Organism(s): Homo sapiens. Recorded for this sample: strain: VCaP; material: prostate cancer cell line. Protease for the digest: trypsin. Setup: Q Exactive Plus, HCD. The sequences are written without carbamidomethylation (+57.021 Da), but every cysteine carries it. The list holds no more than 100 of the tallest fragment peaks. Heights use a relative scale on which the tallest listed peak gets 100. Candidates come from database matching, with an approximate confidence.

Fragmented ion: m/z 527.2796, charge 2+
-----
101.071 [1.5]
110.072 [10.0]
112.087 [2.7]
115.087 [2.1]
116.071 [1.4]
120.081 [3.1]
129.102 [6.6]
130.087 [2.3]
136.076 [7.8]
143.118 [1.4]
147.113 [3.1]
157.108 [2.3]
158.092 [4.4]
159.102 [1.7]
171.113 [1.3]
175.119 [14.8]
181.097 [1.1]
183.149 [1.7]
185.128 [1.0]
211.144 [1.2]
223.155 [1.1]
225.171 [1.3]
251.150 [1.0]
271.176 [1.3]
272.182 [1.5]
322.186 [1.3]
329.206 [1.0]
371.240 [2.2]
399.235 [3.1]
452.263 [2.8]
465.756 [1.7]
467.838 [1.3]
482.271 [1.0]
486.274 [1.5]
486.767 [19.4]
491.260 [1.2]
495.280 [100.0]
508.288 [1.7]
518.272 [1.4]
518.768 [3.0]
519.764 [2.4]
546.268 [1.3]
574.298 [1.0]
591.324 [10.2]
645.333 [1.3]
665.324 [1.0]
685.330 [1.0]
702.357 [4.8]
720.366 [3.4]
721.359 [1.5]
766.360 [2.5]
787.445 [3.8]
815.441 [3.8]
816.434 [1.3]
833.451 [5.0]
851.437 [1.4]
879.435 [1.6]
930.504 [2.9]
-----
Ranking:
  RLEM(ox)YGIR	99%
Mods: oxidation on M4 | Theoretical neutral mass: 1052.5437 Da | Precursor error: +0.9 ppm | Matched intensity: 67% | Cleavages seen: 4 of 7 | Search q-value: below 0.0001 | Source protein: FERM, ARHGEF and pleckstrin domain-containing protein 1 (FARP1, Q9Y4F1) | Residues: 221-228 | Organism: Homo sapiens | Residues the ladder does not order: R1-E3, Y5-G6
Matched peaks:
112.087: R-17 immonium
136.076: Y immonium
157.108: y1-18
158.092: y1-17
175.119: y1
271.176: y2-17
371.240: a3
399.235: b3
482.271: b4-64
491.260: y4-17
495.280: precursor-64^2
508.288: y4
518.272: precursor-18^2
518.768: precursor-17^2
546.268: b4
591.324: y5-64
645.333: b5-64
702.357: b6-64
720.366: y6-64
766.360: b6
815.441: b7-64
833.451: y7-64
879.435: b7